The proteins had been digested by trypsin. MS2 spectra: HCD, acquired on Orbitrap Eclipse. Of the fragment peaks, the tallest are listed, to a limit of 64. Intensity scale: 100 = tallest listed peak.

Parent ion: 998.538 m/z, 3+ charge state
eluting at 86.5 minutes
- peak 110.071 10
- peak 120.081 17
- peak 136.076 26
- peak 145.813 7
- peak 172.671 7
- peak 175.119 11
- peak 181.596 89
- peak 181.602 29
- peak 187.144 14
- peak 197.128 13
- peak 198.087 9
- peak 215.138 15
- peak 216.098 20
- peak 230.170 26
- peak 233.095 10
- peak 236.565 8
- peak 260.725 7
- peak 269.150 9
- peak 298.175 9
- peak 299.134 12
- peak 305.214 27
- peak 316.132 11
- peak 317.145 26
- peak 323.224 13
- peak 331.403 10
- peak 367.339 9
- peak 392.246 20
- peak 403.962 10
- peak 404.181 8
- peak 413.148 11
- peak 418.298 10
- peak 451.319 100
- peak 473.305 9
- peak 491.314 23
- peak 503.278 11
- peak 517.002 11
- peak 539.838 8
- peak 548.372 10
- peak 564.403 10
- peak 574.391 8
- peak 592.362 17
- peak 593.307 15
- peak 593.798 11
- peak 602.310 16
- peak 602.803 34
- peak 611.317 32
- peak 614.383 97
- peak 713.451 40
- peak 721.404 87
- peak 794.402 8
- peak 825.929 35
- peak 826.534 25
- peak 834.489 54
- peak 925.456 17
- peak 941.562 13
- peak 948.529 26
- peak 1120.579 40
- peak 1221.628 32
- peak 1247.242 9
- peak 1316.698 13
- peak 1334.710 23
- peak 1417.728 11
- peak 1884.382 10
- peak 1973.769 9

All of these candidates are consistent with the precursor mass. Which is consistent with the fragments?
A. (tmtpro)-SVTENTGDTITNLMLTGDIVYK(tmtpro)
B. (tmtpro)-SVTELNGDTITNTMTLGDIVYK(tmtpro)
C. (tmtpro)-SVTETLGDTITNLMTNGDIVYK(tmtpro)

Answer: B
Ion matches (b and y): 9 for A, 14 for B and 9 for C.

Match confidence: 0.99
Assigned peaks: {"y1": 451.319, "y2": 614.383, "y3": 713.451, "y4": 826.534, "y5": 941.562, "b1": 392.246, "b2": 491.314, "b3": 592.362, "b4": 721.404, "b5": 834.489, "b6": 948.529, "b8": 1120.579, "b9": 1221.628, "b10": 1334.710, "b2-H2O": 473.305, "b10-H2O": 1316.698, "internal TI-CO": 187.144, "internal TI-H2O": 197.128, "internal TN-H2O": 198.087, "internal TI": 215.138, "internal TN": 216.098, "internal TM": 233.095, "internal TNT-H2O": 299.134, "internal TNT": 317.145, "imm(Y)": 136.076, "tag ion": 305.214}